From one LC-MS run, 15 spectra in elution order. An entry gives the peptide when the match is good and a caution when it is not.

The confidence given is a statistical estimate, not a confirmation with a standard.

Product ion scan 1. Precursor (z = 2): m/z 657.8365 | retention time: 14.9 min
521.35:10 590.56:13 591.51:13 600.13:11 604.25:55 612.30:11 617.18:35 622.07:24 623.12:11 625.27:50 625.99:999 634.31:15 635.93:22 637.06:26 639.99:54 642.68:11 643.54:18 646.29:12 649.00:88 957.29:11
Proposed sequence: (tmt)-QYLSNM(ox)GTR, high
Formula: C52[13C]4H92N15[15N]O18S; Precursor mass error: -1.2 ppm; Observed mass: 1313.658 Da
Ions assigned: b3-NH3 at 617.18; p-H2O(2+) at 649.00

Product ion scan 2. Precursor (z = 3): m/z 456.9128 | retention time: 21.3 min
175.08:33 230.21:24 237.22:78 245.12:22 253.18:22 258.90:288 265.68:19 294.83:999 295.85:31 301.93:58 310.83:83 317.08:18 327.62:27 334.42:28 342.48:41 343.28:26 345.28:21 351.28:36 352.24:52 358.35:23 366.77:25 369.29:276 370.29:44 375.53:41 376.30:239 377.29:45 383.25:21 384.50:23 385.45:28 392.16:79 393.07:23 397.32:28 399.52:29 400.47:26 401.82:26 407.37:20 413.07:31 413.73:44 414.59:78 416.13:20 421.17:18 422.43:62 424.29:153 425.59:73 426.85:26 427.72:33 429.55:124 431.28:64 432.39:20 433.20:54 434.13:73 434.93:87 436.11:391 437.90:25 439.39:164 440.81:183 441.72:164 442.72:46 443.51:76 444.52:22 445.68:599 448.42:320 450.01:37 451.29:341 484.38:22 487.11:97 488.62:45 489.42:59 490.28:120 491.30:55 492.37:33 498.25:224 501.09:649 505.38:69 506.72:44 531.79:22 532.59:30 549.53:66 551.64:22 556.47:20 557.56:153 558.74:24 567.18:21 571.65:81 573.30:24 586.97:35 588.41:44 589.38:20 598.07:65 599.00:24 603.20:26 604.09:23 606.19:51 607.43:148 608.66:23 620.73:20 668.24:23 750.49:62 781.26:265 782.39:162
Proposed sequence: (tmt)-SRDPWEPPR, very high
Formula: C58[13C]4H94N17[15N]O17; Precursor mass error: +1.2 ppm; Observed mass: 1367.717 Da
Ions assigned: y1 at 175.08; b3(2+) at 294.83; y3 at 369.29; y3 M+1 at 370.29; b5(2+) at 436.11; y7(2+) at 448.42; p-H2O(3+) at 451.29; y4 at 498.25; b6(2+) at 501.09; b3 at 588.41; b3 M+1 at 589.38; y6 at 781.26; y6 M+1 at 782.39

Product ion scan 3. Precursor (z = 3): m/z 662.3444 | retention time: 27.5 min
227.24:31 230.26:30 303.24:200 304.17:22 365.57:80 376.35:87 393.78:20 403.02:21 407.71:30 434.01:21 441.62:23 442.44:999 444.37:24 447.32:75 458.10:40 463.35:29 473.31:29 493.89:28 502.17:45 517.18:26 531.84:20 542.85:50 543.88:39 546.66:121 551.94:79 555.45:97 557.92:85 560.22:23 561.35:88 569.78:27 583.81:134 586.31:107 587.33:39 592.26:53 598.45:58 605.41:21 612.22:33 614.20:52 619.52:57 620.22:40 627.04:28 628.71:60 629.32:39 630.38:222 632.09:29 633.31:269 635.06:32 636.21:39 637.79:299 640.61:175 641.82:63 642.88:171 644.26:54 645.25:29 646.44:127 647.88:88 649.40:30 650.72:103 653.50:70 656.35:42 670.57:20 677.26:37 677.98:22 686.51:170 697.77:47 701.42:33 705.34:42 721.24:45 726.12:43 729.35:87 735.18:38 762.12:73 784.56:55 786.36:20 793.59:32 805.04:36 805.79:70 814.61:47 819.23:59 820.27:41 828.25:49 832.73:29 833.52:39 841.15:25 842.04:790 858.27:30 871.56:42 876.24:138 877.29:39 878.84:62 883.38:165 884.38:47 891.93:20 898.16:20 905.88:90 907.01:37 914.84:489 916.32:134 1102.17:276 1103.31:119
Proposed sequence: (tmt)-SAMGEGGGPEPGPANAK(tmt), very high
Formula: C78[13C]8H139N21[15N]2O28S; Precursor mass error: +1.2 ppm; Observed mass: 1984.011 Da
Ions assigned: y1 at 376.35; y7(2+) at 442.44; y2 at 447.32; y9(2+) at 555.45; y3 at 561.35; y10(2+) at 583.81; y12(2+) at 640.61; y5 at 729.35; b6 at 762.12; y6 at 786.36; b7 at 819.23; b8 at 876.24; b8 M+1 at 877.29; y7 at 883.38; y7 M+1 at 884.38; b10 at 1102.17; b10 M+1 at 1103.31

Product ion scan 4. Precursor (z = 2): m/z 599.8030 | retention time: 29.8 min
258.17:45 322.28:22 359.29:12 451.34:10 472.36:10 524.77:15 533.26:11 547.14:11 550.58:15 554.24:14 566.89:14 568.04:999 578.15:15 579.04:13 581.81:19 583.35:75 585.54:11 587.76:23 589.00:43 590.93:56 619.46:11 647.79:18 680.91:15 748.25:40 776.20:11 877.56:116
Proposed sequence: (tmt)-ELFEEM(ox)R, high
Formula: C49[13C]4H84N11[15N]O17S; Precursor mass error: +1.0 ppm; Observed mass: 1197.591 Da
Ions assigned: y2 at 322.28; p-H2O(2+) at 590.93; b5 at 877.56

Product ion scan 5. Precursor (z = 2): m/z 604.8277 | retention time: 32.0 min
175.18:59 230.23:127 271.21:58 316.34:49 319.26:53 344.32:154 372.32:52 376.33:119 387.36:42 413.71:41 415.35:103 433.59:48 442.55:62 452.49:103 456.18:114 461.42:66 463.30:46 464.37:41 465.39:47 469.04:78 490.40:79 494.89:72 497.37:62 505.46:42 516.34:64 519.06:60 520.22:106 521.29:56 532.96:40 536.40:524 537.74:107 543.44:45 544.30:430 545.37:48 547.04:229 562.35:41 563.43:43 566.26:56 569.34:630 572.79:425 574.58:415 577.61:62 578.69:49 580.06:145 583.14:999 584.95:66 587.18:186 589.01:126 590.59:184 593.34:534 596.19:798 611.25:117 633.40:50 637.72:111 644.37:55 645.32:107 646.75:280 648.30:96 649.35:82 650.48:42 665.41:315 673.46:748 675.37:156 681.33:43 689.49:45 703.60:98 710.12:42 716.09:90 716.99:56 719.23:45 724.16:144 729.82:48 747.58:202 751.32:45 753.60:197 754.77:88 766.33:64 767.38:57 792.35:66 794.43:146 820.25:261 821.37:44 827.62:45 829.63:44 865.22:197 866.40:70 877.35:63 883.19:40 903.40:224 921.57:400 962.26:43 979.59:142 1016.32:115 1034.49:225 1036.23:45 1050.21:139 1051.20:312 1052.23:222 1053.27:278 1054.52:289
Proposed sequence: (tmt)-NAEEFTLR, very high
Formula: C50[13C]4H86N13[15N]O17; Precursor mass error: +0.7 ppm; Observed mass: 1207.641 Da
Ions assigned: y1 at 175.18; y2-NH3 at 271.21; a1 at 316.34; b1 at 344.32; y3-NH3 at 372.32; a2 at 387.36; b2 at 415.35; a3 at 516.34; y4 at 536.40; b3 at 544.30; b3 M+1 at 545.37; p-H2O(2+) at 596.19; y5-NH3 at 648.30; y5 at 665.41; b4 at 673.46; y6 at 794.43; b5 at 820.25; b5 M+1 at 821.37; y7 at 865.22; y7 M+1 at 866.40; b6-H2O at 903.40; b6 at 921.57; b7 at 1034.49

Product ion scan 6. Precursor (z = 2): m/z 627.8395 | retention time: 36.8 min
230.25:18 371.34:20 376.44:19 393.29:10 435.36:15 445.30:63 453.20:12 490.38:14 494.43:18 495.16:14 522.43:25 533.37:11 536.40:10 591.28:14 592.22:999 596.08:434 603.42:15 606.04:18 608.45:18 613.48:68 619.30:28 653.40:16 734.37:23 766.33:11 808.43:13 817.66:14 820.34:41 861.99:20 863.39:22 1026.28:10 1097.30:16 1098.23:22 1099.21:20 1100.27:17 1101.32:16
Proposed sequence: (tmt)-GFVTADM(ox)IR, high
Formula: C52[13C]4H92N13[15N]O16S; Precursor mass error: +0.3 ppm; Observed mass: 1253.664 Da
Ions assigned: b6 at 820.34

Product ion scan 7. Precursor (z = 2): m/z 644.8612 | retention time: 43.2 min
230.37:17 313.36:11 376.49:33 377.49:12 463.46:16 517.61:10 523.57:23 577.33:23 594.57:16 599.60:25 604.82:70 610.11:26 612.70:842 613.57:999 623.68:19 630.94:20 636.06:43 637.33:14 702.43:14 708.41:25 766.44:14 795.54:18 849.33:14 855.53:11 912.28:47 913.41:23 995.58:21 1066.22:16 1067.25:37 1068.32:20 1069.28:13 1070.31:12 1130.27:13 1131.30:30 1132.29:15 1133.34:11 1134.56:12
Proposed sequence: (tmt)-M(ox)GFNAFK(tmt), high
Formula: C54[13C]8H95N11[15N]2O14S; Precursor mass error: +2.1 ppm; Observed mass: 1287.708 Da
Ions assigned: y1 at 376.49; y1 M+1 at 377.49; y2 at 523.57; y3-NH3 at 577.33; p-H2O(2+) at 636.06; y4 at 708.41

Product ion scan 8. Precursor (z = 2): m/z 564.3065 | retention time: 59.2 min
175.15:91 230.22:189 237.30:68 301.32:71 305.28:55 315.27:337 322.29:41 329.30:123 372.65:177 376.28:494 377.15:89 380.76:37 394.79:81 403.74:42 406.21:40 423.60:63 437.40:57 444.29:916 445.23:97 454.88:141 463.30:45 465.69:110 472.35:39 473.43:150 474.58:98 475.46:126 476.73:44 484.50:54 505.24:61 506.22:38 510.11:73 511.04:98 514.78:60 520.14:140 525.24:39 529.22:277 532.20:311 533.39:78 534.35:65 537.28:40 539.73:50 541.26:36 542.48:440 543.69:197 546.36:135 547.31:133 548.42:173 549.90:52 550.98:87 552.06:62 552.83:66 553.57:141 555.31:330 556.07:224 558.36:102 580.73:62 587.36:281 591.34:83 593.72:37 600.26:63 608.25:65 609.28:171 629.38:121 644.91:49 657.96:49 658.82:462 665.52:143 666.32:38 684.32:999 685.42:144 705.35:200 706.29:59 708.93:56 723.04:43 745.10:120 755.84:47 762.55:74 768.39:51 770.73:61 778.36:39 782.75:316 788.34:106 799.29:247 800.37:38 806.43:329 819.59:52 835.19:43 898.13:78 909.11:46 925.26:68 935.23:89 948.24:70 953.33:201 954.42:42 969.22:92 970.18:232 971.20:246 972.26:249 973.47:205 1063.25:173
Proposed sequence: (tmt)-VDFNTFR, very high
Formula: C49[13C]4H79N12[15N]O14; Precursor mass error: +0.9 ppm; Observed mass: 1126.598 Da
Ions assigned: y1 at 175.15; y2 at 322.29; b1 at 329.30; y3-NH3 at 406.21; b2 at 444.29; b2 M+1 at 445.23; y4 at 537.28; p-H2O(2+) at 555.31; b3 at 591.34; y5 at 684.32; y5 M+1 at 685.42; b4 at 705.35; b4 M+1 at 706.29; a5 at 778.36; b5-H2O at 788.34; y6 at 799.29; y6 M+1 at 800.37; b5 at 806.43; b6 at 953.33; b6 M+1 at 954.42

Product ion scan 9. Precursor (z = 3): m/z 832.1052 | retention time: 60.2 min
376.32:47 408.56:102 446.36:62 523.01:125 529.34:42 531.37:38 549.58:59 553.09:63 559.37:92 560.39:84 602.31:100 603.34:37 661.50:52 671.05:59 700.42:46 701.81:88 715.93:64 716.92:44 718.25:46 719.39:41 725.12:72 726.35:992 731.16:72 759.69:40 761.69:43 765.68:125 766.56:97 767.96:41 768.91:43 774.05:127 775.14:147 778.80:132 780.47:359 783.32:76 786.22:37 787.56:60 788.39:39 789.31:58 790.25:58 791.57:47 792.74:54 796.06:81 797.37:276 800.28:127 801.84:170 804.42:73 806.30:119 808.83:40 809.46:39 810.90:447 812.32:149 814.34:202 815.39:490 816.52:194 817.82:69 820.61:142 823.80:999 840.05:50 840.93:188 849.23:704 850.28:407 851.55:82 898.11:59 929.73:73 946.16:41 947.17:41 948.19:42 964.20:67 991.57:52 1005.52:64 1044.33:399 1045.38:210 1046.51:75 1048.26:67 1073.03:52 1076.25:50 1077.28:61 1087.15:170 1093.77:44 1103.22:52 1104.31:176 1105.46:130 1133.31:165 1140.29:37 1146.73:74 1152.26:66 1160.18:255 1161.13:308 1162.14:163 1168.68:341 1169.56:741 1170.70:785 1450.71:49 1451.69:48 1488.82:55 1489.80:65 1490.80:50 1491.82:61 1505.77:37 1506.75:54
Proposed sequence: (tmt)-IK(tmt)DNDK(tmt)EDGC(cam)FYFR, very high
Formula: C103[13C]12H175N24[15N]3O32S; Precursor mass error: +0.3 ppm; Observed mass: 2493.294 Da
Ions assigned: b3(2+) at 408.56; b2 at 700.42; b6(2+) at 701.81; y9(2+) at 726.35; b7(2+) at 765.68; y10(2+) at 783.32; b3-H2O at 797.37; b8-H2O(2+) at 814.34; b3 at 815.39; b3 M+1 at 816.52; b8(2+) at 823.80; y6 at 849.23; y6 M+1 at 850.28; y7 at 964.20; b11(2+) at 1005.52; b5 at 1044.33; b5 M+1 at 1045.38; b12(2+) at 1087.15; y9 at 1450.71; y9 M+1 at 1451.69

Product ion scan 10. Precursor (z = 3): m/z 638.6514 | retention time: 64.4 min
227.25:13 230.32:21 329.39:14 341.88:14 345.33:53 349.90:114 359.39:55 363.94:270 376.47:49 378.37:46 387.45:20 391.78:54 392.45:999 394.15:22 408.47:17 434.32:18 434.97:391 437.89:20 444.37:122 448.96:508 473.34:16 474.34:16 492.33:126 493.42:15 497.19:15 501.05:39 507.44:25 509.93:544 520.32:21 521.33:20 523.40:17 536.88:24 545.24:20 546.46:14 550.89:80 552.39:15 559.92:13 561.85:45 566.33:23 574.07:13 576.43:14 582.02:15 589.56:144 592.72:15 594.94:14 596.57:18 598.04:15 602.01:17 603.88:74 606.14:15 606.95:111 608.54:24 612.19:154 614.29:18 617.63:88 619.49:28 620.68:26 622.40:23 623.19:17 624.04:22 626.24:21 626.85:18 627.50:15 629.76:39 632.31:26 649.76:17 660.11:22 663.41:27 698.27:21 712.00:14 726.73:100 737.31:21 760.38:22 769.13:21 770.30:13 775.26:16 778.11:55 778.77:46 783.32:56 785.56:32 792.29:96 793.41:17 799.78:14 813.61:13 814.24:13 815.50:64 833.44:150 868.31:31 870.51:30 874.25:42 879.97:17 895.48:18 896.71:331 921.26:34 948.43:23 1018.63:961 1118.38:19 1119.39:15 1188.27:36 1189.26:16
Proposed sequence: (tmt)-DFPHGIPEC(cam)GTDALR, very high
Formula: C80[13C]4H129N22[15N]O26S; Precursor mass error: +1.0 ppm; Observed mass: 1912.932 Da
Ions assigned: b1 at 345.33; y3 at 359.39; b4(2+) at 363.94; b5(2+) at 392.45; b6(2+) at 448.96; b2 at 492.33; b2 M+1 at 493.42; y9(2+) at 509.93; y10(2+) at 566.33; b3 at 589.56; y12(2+) at 663.41; b4 at 726.73; b12(2+) at 778.77; y14(2+) at 785.56; y7 at 792.29; y7 M+1 at 793.41; b14(2+) at 870.51; b6 at 896.71; y9 at 1018.63

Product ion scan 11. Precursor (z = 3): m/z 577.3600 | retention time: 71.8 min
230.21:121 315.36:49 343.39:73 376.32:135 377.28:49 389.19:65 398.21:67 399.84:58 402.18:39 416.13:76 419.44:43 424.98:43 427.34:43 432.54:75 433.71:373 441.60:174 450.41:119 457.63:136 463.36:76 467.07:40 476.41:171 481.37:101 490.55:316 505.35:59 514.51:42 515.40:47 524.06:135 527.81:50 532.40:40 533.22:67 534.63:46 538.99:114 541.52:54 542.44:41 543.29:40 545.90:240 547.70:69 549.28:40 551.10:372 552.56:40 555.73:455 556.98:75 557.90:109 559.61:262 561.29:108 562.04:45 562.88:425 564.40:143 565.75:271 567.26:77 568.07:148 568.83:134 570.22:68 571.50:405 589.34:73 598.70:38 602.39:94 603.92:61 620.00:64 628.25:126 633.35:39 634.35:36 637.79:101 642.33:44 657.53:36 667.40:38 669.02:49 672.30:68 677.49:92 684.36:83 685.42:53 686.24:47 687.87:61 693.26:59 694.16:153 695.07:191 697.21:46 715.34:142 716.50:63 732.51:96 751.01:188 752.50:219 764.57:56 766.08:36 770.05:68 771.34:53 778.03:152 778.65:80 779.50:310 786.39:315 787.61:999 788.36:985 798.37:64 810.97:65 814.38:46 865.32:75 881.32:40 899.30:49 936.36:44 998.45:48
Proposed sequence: (tmt)-LNLNNTVLSK(tmt)R, very high
Formula: C70[13C]8H138N20[15N]2O21; Precursor mass error: -2.0 ppm; Observed mass: 1729.058 Da
Ions assigned: b1 at 343.39; b6(2+) at 450.41; y7(2+) at 524.06; y2 at 532.40; p-H2O(3+) at 571.50; y3-NH3 at 602.39; y9(2+) at 637.79; b4 at 684.36; y4 at 732.51; b10(2+) at 778.65; b5 at 798.37; b7 at 998.45

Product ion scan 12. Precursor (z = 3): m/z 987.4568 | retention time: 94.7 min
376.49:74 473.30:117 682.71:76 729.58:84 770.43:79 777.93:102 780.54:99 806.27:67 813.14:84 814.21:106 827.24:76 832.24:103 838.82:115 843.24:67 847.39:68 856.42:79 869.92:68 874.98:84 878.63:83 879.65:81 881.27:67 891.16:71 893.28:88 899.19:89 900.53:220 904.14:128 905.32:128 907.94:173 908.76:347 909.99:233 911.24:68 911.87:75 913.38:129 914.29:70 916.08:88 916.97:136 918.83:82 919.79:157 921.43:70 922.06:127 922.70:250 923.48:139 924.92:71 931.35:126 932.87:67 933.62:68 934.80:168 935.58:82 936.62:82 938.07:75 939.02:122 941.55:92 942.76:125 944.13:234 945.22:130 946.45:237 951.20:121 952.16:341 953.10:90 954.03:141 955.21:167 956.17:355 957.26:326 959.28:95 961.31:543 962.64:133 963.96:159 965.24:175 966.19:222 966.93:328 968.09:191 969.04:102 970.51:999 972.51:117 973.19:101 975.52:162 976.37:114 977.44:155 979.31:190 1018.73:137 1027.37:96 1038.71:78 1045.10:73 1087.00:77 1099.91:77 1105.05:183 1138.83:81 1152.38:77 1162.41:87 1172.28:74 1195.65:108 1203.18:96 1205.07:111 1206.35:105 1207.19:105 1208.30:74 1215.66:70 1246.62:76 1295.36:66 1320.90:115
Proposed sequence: (tmt)-VEALQEGPGGC(cam)GATAQSPLPC(cam)SSTAGDN, low
Observed mass: 2959.349 Da
Ions assigned: b15(2+) at 814.21; b6-H2O at 881.27; b6 at 899.19; y9 at 907.94; b7 at 956.17; b18-H2O(2+) at 961.31; b18(2+) at 970.51; y12 at 1205.07

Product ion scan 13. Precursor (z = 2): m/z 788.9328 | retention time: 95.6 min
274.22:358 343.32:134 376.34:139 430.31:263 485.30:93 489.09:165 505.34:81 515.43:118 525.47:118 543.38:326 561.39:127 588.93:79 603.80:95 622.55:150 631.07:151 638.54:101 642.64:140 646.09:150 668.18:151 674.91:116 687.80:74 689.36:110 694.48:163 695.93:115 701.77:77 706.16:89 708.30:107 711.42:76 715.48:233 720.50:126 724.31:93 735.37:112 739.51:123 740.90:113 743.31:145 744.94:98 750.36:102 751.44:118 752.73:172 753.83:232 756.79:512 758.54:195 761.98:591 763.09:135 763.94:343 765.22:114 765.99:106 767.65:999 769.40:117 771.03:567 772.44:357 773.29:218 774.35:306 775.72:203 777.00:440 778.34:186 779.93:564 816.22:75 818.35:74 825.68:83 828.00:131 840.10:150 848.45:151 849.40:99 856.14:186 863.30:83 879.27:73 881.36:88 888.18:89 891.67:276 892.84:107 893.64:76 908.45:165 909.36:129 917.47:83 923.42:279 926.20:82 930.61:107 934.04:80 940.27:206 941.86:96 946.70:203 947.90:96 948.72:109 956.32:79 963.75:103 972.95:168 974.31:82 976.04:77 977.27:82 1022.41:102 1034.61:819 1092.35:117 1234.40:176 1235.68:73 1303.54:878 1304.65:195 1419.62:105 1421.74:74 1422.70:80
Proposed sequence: (tmt)-LSIPC(cam)SSITDVR, high
Formula: C64[13C]4H118N17[15N]O22S; Precursor mass error: +1.1 ppm; Observed mass: 1575.851 Da
Ions assigned: y2 at 274.22; b1 at 343.32; b2 at 430.31; a3 at 515.43; b3-H2O at 525.47; b3 at 543.38; b4-H2O at 622.55; a5 at 772.44; p-H2O(2+) at 779.93; b7-H2O at 956.32; y9 at 1034.61; b10 at 1303.54; b10 M+1 at 1304.65

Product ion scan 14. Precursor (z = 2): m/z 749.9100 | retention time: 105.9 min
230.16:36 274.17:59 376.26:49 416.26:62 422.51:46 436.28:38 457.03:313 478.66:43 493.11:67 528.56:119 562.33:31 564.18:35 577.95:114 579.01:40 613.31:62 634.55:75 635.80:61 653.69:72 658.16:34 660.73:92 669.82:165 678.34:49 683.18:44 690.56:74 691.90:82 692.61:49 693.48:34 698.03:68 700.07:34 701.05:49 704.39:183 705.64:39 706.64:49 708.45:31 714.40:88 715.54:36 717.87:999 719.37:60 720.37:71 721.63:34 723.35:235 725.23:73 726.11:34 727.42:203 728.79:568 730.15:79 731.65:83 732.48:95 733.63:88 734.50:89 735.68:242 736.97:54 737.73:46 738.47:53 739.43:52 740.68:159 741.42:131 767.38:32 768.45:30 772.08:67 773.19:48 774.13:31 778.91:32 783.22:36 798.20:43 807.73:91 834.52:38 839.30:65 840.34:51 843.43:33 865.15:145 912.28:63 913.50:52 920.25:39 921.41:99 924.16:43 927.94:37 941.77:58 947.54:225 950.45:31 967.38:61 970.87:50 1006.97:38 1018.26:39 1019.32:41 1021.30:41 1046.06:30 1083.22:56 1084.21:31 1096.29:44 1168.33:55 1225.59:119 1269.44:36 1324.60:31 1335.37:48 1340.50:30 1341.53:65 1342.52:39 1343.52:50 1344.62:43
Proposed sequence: (tmt)-TFTFLQEEVR, high
Formula: C66[13C]4H108N15[15N]O20; Precursor mass error: +1.6 ppm; Observed mass: 1497.805 Da
Ions assigned: y2 at 274.17; b4-H2O at 708.45; p-H2O(2+) at 740.68; b6-NH3 at 950.45; b8 at 1225.59; b9 at 1324.60

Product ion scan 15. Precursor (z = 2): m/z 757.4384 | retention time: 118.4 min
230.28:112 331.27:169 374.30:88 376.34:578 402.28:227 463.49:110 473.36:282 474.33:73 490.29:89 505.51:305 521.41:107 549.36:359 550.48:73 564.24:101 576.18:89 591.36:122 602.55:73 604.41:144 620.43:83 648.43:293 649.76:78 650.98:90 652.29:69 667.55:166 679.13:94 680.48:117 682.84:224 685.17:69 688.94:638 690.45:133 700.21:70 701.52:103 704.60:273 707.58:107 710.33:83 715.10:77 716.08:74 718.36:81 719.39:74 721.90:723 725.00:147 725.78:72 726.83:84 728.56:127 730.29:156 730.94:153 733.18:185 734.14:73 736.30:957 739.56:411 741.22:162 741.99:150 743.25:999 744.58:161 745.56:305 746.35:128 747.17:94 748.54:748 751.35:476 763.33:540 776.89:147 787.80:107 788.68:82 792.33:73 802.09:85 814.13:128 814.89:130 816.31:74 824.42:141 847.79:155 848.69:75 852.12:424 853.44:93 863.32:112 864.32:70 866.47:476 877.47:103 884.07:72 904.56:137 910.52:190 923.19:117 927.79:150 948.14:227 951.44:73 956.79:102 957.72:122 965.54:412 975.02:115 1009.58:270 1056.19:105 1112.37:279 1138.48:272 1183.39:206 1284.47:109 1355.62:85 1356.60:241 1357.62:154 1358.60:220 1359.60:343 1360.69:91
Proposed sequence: (tmt)-TAFVDFVEK(tmt), very high
Formula: C66[13C]8H114N12[15N]2O19; Precursor mass error: +1.9 ppm; Observed mass: 1512.862 Da
Ions assigned: b1 at 331.27; a2 at 374.30; y1 at 376.34; b2 at 402.28; y2 at 505.51; a3 at 521.41; b3 at 549.36; b3 M+1 at 550.48; y3 at 604.41; a4 at 620.43; b4 at 648.43; p-H2O(2+) at 748.54; y4 at 751.35; b5 at 763.33; y5 at 866.47; b6 at 910.52; y6 at 965.54; b7 at 1009.58

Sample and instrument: Sample source (organism): Homo sapiens. Conditions of this sample: run type: fraction series; material: hiPSC-derived pancreatic endocrine cells and adult pancreatic islets (mixed in TMT pool); extract: basic pH reversed-phase peptide fraction. Digestion protease: trypsin. The instrument was Orbitrap Fusion, and the fragmentation method was CID. The fragment scans are low resolution (about ±0.5 m/z).